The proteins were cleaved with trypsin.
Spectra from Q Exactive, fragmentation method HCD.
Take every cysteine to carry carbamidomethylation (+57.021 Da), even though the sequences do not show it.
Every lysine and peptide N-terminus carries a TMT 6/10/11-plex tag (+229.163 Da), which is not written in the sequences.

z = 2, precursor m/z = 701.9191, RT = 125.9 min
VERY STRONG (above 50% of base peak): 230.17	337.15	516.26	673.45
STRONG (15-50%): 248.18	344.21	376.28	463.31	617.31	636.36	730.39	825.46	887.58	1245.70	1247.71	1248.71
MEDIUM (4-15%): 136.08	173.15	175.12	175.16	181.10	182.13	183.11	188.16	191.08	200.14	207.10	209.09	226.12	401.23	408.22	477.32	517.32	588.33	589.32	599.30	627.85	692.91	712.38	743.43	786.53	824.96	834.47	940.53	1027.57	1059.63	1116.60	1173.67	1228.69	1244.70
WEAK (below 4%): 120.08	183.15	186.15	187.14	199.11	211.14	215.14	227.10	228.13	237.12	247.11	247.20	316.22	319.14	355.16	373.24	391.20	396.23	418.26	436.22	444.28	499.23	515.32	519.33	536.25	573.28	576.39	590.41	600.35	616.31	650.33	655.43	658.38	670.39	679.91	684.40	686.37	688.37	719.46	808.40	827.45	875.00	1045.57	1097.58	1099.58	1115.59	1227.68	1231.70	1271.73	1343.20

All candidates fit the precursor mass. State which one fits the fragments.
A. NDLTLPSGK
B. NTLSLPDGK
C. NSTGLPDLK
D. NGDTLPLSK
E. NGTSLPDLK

Answer: D
Matches among the b and y ions: 4 for A, 4 for B, 5 for C, 15 for D and 6 for E.

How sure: secure
Fragment matches:
* 376.28 = y1
* 463.31 = y2
* 576.39 = y3
* 673.45 = y4
* 786.53 = y5
* 887.58 = y6
* 1059.63 = y8
* 344.21 = b1
* 401.23 = b2
* 516.26 = b3
* 617.31 = b4
* 730.39 = b5
* 827.45 = b6
* 940.53 = b7
* 1027.57 = b8
* 655.43 = y4-18
* 499.23 = b3-17
* 599.30 = b4-18
* 712.38 = b5-18
* 316.22 = a1
* 373.24 = a2
* 589.32 = a4
* 692.91 = precursor-18(2+)
* 183.15 = int LP-28
* 187.14 = int TL-28
* 211.14 = int LP
* 215.14 = int TL
* 230.17 = whole tag